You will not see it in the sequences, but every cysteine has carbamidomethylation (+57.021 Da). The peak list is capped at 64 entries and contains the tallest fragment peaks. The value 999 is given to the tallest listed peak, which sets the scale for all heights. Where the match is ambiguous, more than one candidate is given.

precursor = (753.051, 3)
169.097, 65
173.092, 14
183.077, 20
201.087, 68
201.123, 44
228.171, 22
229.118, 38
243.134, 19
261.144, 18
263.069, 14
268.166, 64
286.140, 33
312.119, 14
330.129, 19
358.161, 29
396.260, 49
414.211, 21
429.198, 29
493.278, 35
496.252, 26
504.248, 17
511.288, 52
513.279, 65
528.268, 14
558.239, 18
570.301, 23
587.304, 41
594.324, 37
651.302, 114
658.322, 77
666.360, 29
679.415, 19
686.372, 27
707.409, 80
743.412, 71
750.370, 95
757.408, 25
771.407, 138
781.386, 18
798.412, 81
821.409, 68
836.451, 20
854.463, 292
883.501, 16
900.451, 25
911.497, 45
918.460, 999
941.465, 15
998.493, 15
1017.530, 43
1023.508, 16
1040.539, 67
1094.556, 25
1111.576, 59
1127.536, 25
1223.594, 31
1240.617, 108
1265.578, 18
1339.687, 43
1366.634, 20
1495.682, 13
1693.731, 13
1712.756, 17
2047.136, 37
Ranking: {"GNKNVGLDIEAEVPAVKDM(ox)LE": "confident"}
Modifications: oxidation on M19; Cleavages seen: 13 of 20; Source protein: T-complex protein 1 subunit theta (CCT8, P50990); Species: Homo sapiens; Precursor neutral mass: 2256.131 Da
Matched peaks:
internal PA 169.097
internal EA-CO 173.092
internal EA-H2O 183.077
internal EA 201.087
internal LD-CO 201.123
internal VK 228.171
internal LD 229.118
y(2)-H2O 243.134
y(2) 261.144
internal DM(ox) 263.069
internal VPA 268.166
internal GLD 286.140
internal EAE-H2O 312.119
internal EAE 330.129
internal DIE 358.161
internal PAVK 396.260
b(4) 414.211
internal DIEA 429.198
b(5)-NH3 496.252
internal KDM(ox)L 504.248
internal PAVKD 511.288
b(5) 513.279
b(6) 570.301
y(5)-CH4SO 587.304
y(5) 651.302
internal PAVKDM(ox) 658.322
b(7)-NH3 666.360
y(6)-CH4SO 686.372
y(6) 750.370
y(7)-CH4SO 757.408
b(8)-NH3 781.386
b(8) 798.412
y(7) 821.409
y(8)-CH4SO 854.463
a(9) 883.501
y(8)-H2O 900.451
b(9) 911.497
y(8) 918.460
y(9) 1017.530
b(10)-NH3 1023.508
b(10) 1040.539
b(11)-NH3 1094.556
b(11) 1111.576
b(12)-NH3 1223.594
b(12) 1240.617
b(13) 1339.687

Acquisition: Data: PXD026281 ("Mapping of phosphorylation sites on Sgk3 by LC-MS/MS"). The sample was sourced from Homo sapiens. Experimental condition: strain: HEK 293T cells (expression host); material: purified recombinant Sgk3 protein; extract: GluC digest. enzyme=Glu-C. The mass spectrometer was Q Exactive. Where isotope peaks gave a fragment's charge, it was converted to its singly charged m/z.